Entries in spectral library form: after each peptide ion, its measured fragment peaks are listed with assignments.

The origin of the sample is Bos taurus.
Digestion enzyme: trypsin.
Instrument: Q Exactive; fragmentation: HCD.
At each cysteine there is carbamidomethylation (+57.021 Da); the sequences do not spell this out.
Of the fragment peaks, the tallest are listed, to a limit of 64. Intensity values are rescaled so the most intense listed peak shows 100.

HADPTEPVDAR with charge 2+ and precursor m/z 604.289
147.113,17.3
169.096,4.9
175.120,6.2 (y(1))
181.109,9.1 (a(2))
199.072,10.1
200.139,8.5
209.103,29.2 (b(2))
212.103,5.0
215.997,12.0
216.023,30.0
216.098,5.6
217.082,6.6
218.128,5.2
218.150,41.3
223.108,5.1
244.093,21.5
246.127,13.1
246.157,35.0 (y(2))
251.102,4.3
252.135,6.7
258.146,5.3
272.124,4.3
280.129,4.8
289.187,61.3
298.139,26.9
303.987,12.7
306.120,12.4 (b(3)-18)
311.172,10.5
313.151,6.1
316.151,27.5
324.127,19.4 (b(3))
329.182,5.7
341.144,5.2
341.184,5.7
359.154,7.3
369.176,28.6
384.185,8.4
387.187,31.9
388.257,18.4
412.222,6.4
413.204,8.1
430.232,12.7
438.274,4.7
440.213,29.1
458.225,21.9
473.274,9.0
475.289,11.1
557.306,6.3 (y(5))
571.805,4.2
586.320,100.0
594.762,4.4
643.314,4.9
651.278,5.8 (b(6))
696.335,4.1
729.371,5.1
742.338,11.0
869.404,4.1
884.448,42.3 (y(8))
934.455,9.7
955.474,4.4
962.432,5.7 (b(9))
999.482,19.7 (y(9))
1070.515,9.3 (y(10))
1168.612,4.0
How sure: high

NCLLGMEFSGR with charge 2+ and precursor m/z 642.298
147.113,9.6
159.091,10.5
175.119,9.3 (y(1))
176.107,5.2
177.102,5.6
199.107,4.3
221.128,100.0
227.102,8.3
235.119,22.4
249.124,11.8
258.054,5.5 (b(2)-17)
258.145,5.8
275.081,43.8 (b(2))
276.156,5.6
279.145,4.9
297.156,11.4
346.151,12.1
354.142,14.7
386.202,4.7
387.189,6.6
388.164,34.3 (b(3))
404.212,6.2
410.194,4.3
466.245,9.8 (y(4))
485.183,6.1
488.205,5.9
497.212,4.3
501.234,6.9
518.259,14.3
573.830,11.1
587.384,6.2
595.280,10.6 (y(5))
598.263,9.2
602.254,4.7
603.280,4.7
633.354,68.8
686.449,4.8
687.307,5.0
704.335,35.2
726.330,8.4 (y(6))
730.836,5.8
733.294,7.3
745.303,10.4
757.490,6.8
783.345,69.4 (y(7))
806.876,6.8
815.371,5.7
816.371,6.1
833.378,21.2
838.872,7.3
839.376,9.0
844.369,4.6
846.387,9.8
896.429,48.3 (y(8))
920.559,23.2
932.446,16.1
993.417,10.5
1009.512,27.2 (y(9))
1015.475,5.5
1049.599,19.0
1079.476,5.1
1128.566,5.9
1146.654,17.3
1192.554,4.5
How sure: high

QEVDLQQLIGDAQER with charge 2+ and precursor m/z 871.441
145.097,9.4
147.113,10.8
173.093,11.0
175.119,18.1 (y(1))
212.101,9.8
230.113,10.0 (a(2))
240.098,14.8 (b(2)-18)
242.149,7.8 (internal LQ)
258.108,24.2 (b(2))
303.963,16.8
304.005,26.0
312.156,9.1
340.153,8.9 (b(3)-17)
357.175,16.6 (b(3))
432.218,8.1 (y(3))
454.194,16.5 (b(4)-18)
455.175,39.0 (b(4)-17)
459.265,11.4
460.260,8.3
472.202,11.7 (b(4))
503.259,39.3 (y(4))
540.259,10.8
567.278,13.5 (b(5)-18)
568.262,16.7 (b(5)-17)
569.258,8.0
585.280,11.5 (b(5))
610.772,8.1
618.287,12.5 (y(5))
675.307,100.0 (y(6))
689.004,15.3
695.345,13.7 (b(6)-18)
707.895,8.9
722.840,8.3
729.379,9.7
758.871,10.9
788.392,60.8 (y(7))
807.360,8.8
824.375,9.0 (b(7)-17)
831.396,9.4
853.421,9.5
854.413,9.5
862.431,55.0 (precursor-18^2)
901.478,50.2 (y(8))
902.469,44.1
937.473,15.6 (b(8)-17)
945.474,9.2
953.488,12.0
954.475,13.8 (b(8))
988.976,9.9
1001.532,15.5
1012.514,11.4 (y(9)-17)
1029.533,43.9 (y(9))
1053.527,18.2
1072.581,23.7
1089.050,11.6
1128.580,9.2
1157.584,49.3 (y(10))
1221.609,8.4 (b(11)-18)
1270.675,17.8 (y(11))
1385.686,28.9 (y(12))
1386.716,18.1
1484.749,11.2 (y(13))
1485.756,12.9 (y(13)+i)
1516.731,9.4
How sure: high